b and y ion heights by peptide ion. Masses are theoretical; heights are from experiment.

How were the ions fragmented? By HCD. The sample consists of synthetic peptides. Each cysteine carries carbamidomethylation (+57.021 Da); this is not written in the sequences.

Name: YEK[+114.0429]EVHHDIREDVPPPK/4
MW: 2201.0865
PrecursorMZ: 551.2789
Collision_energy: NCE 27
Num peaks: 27
147.113 9 y1+
171.113 3 y3++
244.166 13 y2+
293.113 23 b2+
341.218 4 y3+
434.898 15 y11+++
438.271 15 y4+
450.714 7 b6++
480.585 8 y12+++
513.607 20 y13+++
519.244 4 b7++
525.801 83 y9++
535.251 5 b3+
555.925 25 b12+++
576.757 34 b8++
583.314 11 y10++
588.948 100 b13+++
621.299 18 b14+++
637.334 86 y15+++
651.844 25 y11++
664.294 6 b4+
680.348 33 y16+++
720.373 9 y12++
769.907 5 y13++
834.429 6 y14++
882.919 32 b13++
900.421 5 b6+

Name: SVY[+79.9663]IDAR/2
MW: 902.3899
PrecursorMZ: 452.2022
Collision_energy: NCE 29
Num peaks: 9
175.119 5 y1+
187.108 16 b2+
246.156 48 y2+
361.183 10 y3+
408.686 12 y6++
430.137 11 b3+
474.267 14 y4+
717.297 100 y5+
816.365 2 y6+

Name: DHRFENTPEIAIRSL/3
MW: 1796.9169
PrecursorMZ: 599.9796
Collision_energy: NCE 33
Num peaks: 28
110.071 6 Imm-H
132.102 8 y1+
205.101 2 b3++
219.134 5 y2+
253.093 23 b2+
278.635 4 b4++
336.724 3 y6++
343.156 22 b5++
375.235 15 y3+
400.178 77 b6++
409.194 11 b3+
449.771 63 y8++
450.702 48 b7++
488.319 36 y4+
499.228 7 b8++
500.295 3 y9++
556.263 4 b4+
559.356 100 y5+
563.749 17 b9++
672.440 70 y6+
685.305 12 b5+
773.423 5 y13++
799.348 23 b6+
801.483 36 y7+
898.536 61 y8+
900.396 14 b7+
999.583 1 y9+
1126.491 4 b9+

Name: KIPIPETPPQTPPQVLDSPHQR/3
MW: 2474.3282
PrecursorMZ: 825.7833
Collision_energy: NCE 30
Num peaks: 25
175.119 3 y1+
242.186 4 b2+
312.664 2 y5++
452.323 6 b4+
537.289 5 y4+
588.810 9 y10++
601.843 2 b11++
624.321 15 y5+
637.336 100 y11++
687.860 5 y12++
739.348 10 y6+
779.466 7 b7+
800.416 2 y14++
848.942 19 y15++
852.432 13 y7+
899.466 1 y16++
951.501 8 y8+
1012.513 11 y18++
1079.559 3 y9+
1101.630 5 b10+
1117.582 4 y20++
1176.612 17 y10+
1202.678 22 b11+
1273.665 14 y11+
1374.712 1 y12+

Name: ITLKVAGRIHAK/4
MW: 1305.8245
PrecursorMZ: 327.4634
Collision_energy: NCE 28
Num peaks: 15
147.113 32 y1+
215.139 16 b2+
218.150 27 y2+
327.210 36 y9+++
341.211 7 y6++
364.905 11 y10+++
376.730 31 y7++
398.587 19 y11+++
426.264 75 y8++
468.293 6 y4+
490.312 100 y9++
546.854 11 y10++
681.415 15 y6+
752.453 62 y7+
851.521 44 y8+

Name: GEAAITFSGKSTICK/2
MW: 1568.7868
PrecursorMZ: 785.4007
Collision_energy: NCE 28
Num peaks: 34
147.113 7 y1+
187.071 11 b2+
258.108 39 b3+
307.143 31 y2+
329.146 66 b4+
397.215 5 y7++
420.228 6 y3+
440.731 2 y8++
442.230 16 b5+
514.266 3 y9++
521.275 6 y4+
525.267 3 b11++
543.277 11 b6+
564.790 16 y10++
608.307 14 y5+
621.332 22 y11++
656.850 24 y12++
690.346 4 b7+
692.369 30 y13++
712.348 2 b14++
736.402 3 y6+
756.890 2 y14++
777.378 6 b8+
793.424 21 y7+
880.456 38 y8+
962.494 2 b10+
1027.524 42 y9+
1049.526 3 b11+
1128.572 100 y10+
1150.574 2 b12+
1241.656 25 y11+
1263.658 8 b13+
1312.693 5 y12+
1423.689 4 b14+

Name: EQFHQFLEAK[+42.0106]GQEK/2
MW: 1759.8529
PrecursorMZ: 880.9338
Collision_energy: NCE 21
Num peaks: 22
147.113 9 y1+
276.155 13 y2+
461.235 56 y4+
542.236 32 b4+
631.341 31 y5+
670.294 48 b5+
678.849 90 y11++
702.378 55 y6+
752.383 100 y12++
807.881 37 b13++
816.412 53 y13++
817.363 43 b6+
831.421 58 y7+
930.447 35 b7+
944.505 42 y8+
1059.489 29 b8+
1091.573 91 y9+
1130.526 10 b9+
1219.632 82 y10+
1300.632 58 b10+
1356.691 38 y11+
1357.654 13 b11+

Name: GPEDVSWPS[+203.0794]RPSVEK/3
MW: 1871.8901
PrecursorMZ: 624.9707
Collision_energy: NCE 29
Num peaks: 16
147.113 59 y1+
155.081 100 b2+
276.155 9 y2+
284.124 57 b3+
375.224 7 y3+
399.151 66 b4+
498.219 34 b5+
551.791 61 y8++
559.309 20 y5+
644.830 38 y9++
688.346 69 y10++
737.880 32 y11++
771.331 18 b7+
795.394 63 y12++
859.915 69 y13++
1102.574 37 y8+

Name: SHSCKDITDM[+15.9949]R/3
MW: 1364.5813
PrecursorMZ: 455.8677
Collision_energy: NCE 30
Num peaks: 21
175.119 7 y1+
225.098 100 b2+
269.618 4 y4++
300.632 4 b5++
312.130 12 b3+
322.154 63 y2+
358.145 43 b6++
414.687 11 b7++
437.181 17 y3+
447.721 9 y7++
465.211 1 b8++
472.161 7 b4+
522.724 7 b9++
527.736 4 y8++
538.229 58 y4+
571.252 25 y9++
600.256 7 b5+
651.313 18 y5+
715.283 16 b6+
766.340 20 y6+
894.435 4 y7+

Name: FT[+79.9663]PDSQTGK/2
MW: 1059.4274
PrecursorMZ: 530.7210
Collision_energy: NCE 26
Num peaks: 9
147.113 2 y1+
204.134 2 y2+
305.182 3 y3+
329.090 39 b2+
366.680 18 y7++
520.273 8 y5+
635.299 7 y6+
732.352 100 y7+
913.366 3 y8+

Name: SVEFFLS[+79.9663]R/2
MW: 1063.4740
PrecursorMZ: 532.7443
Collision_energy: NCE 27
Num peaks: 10
175.119 16 y1+
187.108 100 b2+
301.639 6 y4++
316.150 39 b3+
342.117 15 y2+
455.201 5 y3+
463.219 7 b4+
602.270 28 y4+
749.338 37 y5+
878.381 49 y6+